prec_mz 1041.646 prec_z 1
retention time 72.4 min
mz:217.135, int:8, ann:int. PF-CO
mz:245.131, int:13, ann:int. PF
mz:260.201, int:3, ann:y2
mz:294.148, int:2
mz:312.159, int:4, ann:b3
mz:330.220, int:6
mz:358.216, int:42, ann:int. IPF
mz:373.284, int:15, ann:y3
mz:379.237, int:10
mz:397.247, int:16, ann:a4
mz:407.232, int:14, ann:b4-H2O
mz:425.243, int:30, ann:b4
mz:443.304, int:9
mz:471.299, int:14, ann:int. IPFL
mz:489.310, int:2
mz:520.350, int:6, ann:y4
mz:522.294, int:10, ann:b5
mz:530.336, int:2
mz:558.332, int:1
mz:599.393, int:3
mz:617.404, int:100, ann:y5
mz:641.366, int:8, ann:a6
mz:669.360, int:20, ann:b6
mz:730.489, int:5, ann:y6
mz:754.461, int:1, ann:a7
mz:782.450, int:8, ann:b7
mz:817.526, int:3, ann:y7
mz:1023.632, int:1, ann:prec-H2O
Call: [Gln->pyro-Glu]-QISIPFLLK
Confidence: very strong
Runners-up: none close
Modifications: cyclisation to pyroglutamate on the N-terminus | Formula: C52H84N10O12 | Matched intensity: 90% | Cleavages seen: 6 of 8 | Organism: Homo sapiens | Neutral mass: 1040.639 Da | Order not shown by the fragments: Q1-I2, L8-K9

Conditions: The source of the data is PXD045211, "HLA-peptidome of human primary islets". This one is from Homo sapiens. No enzymatic digestion preceded the measurement of these peptides. The instrument was timsTOF SCP.